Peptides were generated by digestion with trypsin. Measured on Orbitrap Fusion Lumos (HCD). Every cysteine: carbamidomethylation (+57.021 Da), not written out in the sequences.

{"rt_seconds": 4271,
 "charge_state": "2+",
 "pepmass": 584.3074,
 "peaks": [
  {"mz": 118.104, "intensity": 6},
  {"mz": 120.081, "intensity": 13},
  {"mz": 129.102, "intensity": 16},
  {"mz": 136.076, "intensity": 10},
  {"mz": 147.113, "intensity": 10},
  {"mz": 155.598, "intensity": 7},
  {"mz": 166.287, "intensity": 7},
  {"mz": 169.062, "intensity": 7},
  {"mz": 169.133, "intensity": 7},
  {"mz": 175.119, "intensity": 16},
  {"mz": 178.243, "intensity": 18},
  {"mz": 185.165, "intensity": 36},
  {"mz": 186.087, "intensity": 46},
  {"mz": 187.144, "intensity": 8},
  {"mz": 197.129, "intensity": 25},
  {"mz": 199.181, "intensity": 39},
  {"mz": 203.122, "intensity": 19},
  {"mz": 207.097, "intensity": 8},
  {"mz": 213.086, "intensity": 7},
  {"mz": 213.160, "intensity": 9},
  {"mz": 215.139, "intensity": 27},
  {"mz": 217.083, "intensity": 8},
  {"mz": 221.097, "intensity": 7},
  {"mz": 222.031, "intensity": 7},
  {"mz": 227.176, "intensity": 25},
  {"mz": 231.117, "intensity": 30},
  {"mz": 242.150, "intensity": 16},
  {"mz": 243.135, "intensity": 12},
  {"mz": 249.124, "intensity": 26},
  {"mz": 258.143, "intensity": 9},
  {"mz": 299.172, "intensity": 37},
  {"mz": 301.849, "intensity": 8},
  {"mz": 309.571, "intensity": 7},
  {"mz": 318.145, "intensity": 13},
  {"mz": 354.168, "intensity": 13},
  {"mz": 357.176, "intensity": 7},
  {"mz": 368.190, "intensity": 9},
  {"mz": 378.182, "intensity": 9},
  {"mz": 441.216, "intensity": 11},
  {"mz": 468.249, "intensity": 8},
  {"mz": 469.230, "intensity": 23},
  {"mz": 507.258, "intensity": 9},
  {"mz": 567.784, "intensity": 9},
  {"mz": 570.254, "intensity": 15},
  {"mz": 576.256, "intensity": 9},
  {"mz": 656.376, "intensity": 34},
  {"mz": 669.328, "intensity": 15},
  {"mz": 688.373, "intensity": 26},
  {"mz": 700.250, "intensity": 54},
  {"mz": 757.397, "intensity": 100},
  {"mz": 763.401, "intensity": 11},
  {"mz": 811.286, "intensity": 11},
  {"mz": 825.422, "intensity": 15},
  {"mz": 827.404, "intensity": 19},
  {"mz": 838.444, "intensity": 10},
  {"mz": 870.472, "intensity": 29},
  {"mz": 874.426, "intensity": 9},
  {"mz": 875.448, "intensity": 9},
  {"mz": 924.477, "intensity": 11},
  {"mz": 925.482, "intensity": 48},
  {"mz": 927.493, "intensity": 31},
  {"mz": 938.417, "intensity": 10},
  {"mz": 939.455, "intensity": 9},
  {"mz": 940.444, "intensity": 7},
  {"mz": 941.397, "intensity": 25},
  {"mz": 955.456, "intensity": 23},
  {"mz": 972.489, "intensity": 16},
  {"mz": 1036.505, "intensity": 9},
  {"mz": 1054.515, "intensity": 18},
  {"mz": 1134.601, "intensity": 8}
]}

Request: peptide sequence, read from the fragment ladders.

The precursor m/z of 584.3074 at charge 2+ translates to a neutral mass of 1166.600 Da.

Reading the y ions from the C-terminus, with water plus a proton (19.018) as the start:
y1 147.113: +128.095 = K
y3 441.216: +294.103 = perhaps F + M(+15.99), or M + Y (order unknown)
y4 570.254: +129.038 = E
y5 669.328: +99.074 = V
y7 827.404: +158.076 = perhaps A + S, or G + T (order unknown)
y8 955.456: +128.052 = Q
y9 1054.515: +99.059 = V
From the final y ion to the whole peptide (MH+): 113.09 = L/I

Here is the b series, read from the N-terminus and starting from a proton (1.007):
b2 213.160: +212.153 = perhaps L/I + V (order unknown)
b? 874.426: +661.266 = a gap that this step does not resolve
Going from the last b ion to the whole peptide (MH+ minus water): 275.17 = perhaps F + K (order unknown)

Across the two ladders, b 874.426 to the complement of y 441.216: 147.03 = M(+15.99)
Across the two ladders, b 874.426 to the complement of y 147.113: 147.08 = F

Partial sequence: LVQ[158.076 Da]VEM[Oxidation]FK. Leu and Ile weigh the same, so both are written L.

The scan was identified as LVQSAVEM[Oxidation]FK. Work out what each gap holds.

158.076: SA, 158.069 by calculation
Its calculated mass is 1166.601 Da, and the precursor gives 1166.600.

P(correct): 0.99
Peak identities: imm F = 120.081 | y1-H2O = 129.102 | y1 = 147.113 | a2 = 185.165 | b2 = 213.160 | y3 = 441.216 | y8-H2O^2 = 469.230 | y4 = 570.254 | y5 = 669.328 | y7-CH4SO = 763.401 | y7 = 827.404 | b8 = 874.426 | y8-NH3 = 938.417 | y8 = 955.456 | y9-H2O = 1036.505 | y9 = 1054.515